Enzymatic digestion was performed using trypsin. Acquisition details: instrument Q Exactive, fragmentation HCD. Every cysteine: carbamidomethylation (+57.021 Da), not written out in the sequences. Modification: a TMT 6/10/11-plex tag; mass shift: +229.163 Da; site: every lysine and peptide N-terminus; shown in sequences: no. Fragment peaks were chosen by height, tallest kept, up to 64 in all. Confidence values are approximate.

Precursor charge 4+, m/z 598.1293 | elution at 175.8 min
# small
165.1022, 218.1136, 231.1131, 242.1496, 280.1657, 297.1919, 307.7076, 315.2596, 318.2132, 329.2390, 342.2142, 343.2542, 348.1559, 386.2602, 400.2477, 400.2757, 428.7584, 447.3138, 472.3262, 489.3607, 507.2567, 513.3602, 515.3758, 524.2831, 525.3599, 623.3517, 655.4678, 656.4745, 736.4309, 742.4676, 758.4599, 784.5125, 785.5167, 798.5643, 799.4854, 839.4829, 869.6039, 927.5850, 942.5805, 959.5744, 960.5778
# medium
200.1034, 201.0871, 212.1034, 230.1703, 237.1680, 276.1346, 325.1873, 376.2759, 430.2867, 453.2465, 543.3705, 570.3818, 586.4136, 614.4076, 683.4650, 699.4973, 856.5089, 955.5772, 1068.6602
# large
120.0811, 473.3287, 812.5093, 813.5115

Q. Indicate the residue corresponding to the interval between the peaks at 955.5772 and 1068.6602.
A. Delta = 113.0830; match: leucine or isoleucine (L/I) (residue mass 113.0841).

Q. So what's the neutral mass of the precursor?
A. Applying (m/z − 1.00728) × 4 yields 2388.488 Da.

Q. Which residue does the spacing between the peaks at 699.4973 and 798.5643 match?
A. It works out to 99.0670, which fits valine (V) (residue mass 99.0684).

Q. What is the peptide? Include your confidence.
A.
1. VTIAQGGVLPNIQAVLLPK | confident

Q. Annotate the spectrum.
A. 376.2759 y1; 473.3287 y2; 237.1680 y2²⁺; 586.4136 y3; 699.4973 y4; 798.5643 y5; 869.6039 y6; 329.2390 b1; 430.2867 b2; 543.3705 b3; 614.4076 b4; 742.4676 b5; 799.4854 b6; 856.5089 b7; 955.5772 b8; 1068.6602 b9; 525.3599 b3-H2O; 839.4829 b7-NH3; 515.3758 a3; 927.5850 a8; 200.1034 internal-AQ; 212.1034 internal-PN; 242.1496 internal-IQ; 325.1873 internal-LPN; 453.2465 internal-PNIQ; 524.2831 internal-PNIQA; 623.3517 internal-PNIQAV; 230.1703 cleaved tag

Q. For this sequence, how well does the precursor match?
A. The calculated value is m/z 598.1291, and the resulting error is +0.3 ppm.